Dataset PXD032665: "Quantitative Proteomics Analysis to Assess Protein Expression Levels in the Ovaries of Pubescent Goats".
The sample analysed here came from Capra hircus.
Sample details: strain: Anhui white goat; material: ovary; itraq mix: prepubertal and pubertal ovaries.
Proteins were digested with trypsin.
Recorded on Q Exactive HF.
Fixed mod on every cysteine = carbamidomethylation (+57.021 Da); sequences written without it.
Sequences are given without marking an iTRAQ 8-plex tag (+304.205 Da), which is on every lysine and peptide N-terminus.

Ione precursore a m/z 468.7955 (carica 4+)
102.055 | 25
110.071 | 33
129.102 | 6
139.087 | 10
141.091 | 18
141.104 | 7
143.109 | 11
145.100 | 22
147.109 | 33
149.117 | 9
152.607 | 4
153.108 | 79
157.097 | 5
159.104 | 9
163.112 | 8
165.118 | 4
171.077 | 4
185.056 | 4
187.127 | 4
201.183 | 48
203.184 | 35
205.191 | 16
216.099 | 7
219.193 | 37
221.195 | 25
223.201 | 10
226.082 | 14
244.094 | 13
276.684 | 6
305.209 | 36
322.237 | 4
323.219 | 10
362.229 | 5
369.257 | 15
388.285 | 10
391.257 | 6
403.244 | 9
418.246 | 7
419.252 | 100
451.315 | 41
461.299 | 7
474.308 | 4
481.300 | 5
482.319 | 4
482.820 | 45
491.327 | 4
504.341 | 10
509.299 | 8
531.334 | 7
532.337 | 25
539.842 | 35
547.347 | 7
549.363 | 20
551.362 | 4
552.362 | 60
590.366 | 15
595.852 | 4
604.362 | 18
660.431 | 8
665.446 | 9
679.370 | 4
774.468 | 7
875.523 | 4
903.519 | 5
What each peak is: 451.315: y1 +K | 552.362: y2 +T | 276.684: y2++ | 665.446: y3 +I | 419.252: b1 +N | 532.337: b2 +L | 482.820: b3++ +K | 539.842: b4++ +N | 604.362: b5++ +E | 474.308: b3-NH3++ | 595.852: b5-NH3++ | 391.257: a1 | 504.341: a2 | 660.431: internal LKN | 102.055: imm. E | 305.209: whole tag
Candidate: NLKNEITK (near certain, 99%)
Mods: only the fixed ones
Calculated mass: 1871.1608 Da
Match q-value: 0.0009
Neutral mass: 1871.153 Da
Order not fixed by the main ion series: none